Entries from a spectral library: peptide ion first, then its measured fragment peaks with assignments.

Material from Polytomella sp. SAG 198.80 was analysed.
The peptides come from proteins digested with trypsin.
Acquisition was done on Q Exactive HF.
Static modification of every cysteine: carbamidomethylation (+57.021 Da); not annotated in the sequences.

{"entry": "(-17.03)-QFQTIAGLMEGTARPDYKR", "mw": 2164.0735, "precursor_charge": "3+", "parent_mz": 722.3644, "data": {"120.0809": [0.02, "imm F"], "136.0757": [0.01, "imm Y"], "175.1189": [0.03, "y1"], "211.1441": 0.02, "212.1024": 0.01, "387.1650": [0.05, "b3"], "466.2773": [0.07, "y3"], "470.2029": [0.16, "b4-H2O"], "488.2118": [0.07, "b4"], "532.2821": [0.05, "y9++"], "555.2922": 0.02, "558.3196": 0.04, "573.3057": 0.02, "583.2885": [0.03, "b5-H2O"], "644.8099": 0.04, "662.3260": [0.07, "y11++"], "666.8340": 0.03, "670.8342": 0.04, "675.8315": 0.01, "678.3530": [0.03, "y5"], "681.8329": 0.02, "684.3455": 0.02, "690.3456": 0.03, "690.8400": 0.04, "692.3538": 0.02, "698.8434": 0.08, "700.8464": 0.05, "718.8673": [0.06, "y12++"], "739.3738": 0.03, "747.3796": [0.41, "y13++"], "774.3872": [0.04, "y14-NH3++"], "782.8970": [1.00, "y14++"], "814.9398": 0.03, "821.4107": 0.03, "839.4392": [0.21, "y15++"], "889.9636": [0.22, "y16++"], "1028.4863": 0.05, "1099.5092": 0.09, "1145.5905": 0.05, "1402.7472": 0.18}}
Est. probability: 0.99